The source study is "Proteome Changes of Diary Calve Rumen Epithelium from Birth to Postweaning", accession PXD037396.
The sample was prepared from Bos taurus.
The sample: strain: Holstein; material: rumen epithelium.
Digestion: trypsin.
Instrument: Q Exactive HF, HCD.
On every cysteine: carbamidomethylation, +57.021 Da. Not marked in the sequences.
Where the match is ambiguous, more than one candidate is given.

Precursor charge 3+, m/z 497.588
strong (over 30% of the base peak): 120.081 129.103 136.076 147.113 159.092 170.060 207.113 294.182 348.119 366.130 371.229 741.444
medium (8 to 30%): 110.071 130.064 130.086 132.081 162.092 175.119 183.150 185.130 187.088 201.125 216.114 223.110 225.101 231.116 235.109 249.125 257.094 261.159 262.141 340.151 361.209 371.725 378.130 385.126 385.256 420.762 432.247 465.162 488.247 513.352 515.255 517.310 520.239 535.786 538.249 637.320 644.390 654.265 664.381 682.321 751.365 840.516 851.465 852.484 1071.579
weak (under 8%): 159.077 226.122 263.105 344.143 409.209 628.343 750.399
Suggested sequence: WSFDDVPMKPLR, 99%
Molecular formula: C69H103N17O18S; Theoretical neutral mass: 1489.7388 Da; Intensity explained: 32%; Cleavages seen: 7 of 11; Taxon: Bos taurus; Observed mass: 1489.742 Da; Residues the ladder does not order: W1-F3, P10-L11
Peak annotations: y1 = 175.119, y3 = 385.256, y4 = 513.352, y5 = 644.390, y6 = 741.444, y6++ = 371.229, y7 = 840.516, y7++ = 420.762, y9++ = 535.786, FDD internal = 378.130, SFDD internal = 465.162, imm(F) = 120.081, imm(W) = 159.092